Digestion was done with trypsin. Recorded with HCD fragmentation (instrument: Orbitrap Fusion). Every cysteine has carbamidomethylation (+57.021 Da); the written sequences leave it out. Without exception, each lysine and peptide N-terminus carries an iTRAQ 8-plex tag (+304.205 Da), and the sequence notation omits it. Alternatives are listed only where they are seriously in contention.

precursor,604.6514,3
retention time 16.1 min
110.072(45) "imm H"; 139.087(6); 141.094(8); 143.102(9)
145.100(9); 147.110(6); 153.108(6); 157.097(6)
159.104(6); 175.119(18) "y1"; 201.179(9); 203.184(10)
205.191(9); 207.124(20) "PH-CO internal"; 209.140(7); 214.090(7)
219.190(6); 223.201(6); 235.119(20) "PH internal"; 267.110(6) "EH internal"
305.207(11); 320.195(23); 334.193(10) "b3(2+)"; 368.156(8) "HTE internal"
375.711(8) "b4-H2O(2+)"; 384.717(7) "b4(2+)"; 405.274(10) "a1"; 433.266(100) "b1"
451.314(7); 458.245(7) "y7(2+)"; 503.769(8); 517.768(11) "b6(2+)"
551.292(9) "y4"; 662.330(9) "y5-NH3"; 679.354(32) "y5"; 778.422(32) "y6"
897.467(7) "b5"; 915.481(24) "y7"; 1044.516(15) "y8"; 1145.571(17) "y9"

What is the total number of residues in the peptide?
12 amino acid residues.

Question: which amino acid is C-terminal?
R, that is, arginine.

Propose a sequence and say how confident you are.
QPHTEHVQQTFR, 99%

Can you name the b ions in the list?
b1, b3, b4, b5 and b6.